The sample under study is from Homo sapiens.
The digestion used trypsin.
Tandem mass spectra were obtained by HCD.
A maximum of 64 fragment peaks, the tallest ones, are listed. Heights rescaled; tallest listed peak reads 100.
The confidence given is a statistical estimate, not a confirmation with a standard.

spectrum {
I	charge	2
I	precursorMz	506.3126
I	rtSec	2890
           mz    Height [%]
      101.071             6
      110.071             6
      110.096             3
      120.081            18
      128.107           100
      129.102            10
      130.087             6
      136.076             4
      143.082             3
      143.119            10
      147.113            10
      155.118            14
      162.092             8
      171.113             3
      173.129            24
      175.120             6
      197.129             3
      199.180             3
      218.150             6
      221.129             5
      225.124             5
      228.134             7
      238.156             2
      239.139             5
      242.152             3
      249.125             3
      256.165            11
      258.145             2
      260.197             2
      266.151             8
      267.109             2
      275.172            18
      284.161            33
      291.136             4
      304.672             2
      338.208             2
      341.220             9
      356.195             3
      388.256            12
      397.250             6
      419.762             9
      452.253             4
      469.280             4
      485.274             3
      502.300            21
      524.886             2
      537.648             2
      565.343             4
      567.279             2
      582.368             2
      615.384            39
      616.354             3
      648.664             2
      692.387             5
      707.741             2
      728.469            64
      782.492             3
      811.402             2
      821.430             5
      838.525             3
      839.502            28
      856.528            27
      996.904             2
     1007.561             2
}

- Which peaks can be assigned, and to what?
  [(101.071, "immonium Q"), (128.107, "a1"), (129.102, "y1-H2O"), (130.087, "y1-NH3"), (143.119, "internal-LG-CO"), (147.113, "y1"), (171.113, "internal-LG"), (218.150, "y2"), (228.134, "internal-LN"), (242.152, "internal-QI"), (256.165, "a2"), (258.145, "y3-NH3"), (266.151, "b2-H2O"), (275.172, "y3"), (284.161, "b2"), (341.220, "internal-ILN"), (356.195, "internal-NLGA"), (388.256, "y4"), (397.250, "b3"), (469.280, "internal-QILN"), (485.274, "y5-NH3"), (502.300, "y5"), (615.384, "y6"), (728.469, "y7"), (839.502, "y8-NH3"), (856.528, "y8")]

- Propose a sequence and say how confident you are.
  (ac)-LQILNLGAK (99%)

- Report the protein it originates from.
  AP-3 complex subunit beta-1 (AP3B1, O00203), residues 534 to 542.

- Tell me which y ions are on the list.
  y1, y2, y3, y4, y5, y6, y7 and y8.

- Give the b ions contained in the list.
  b2 and b3.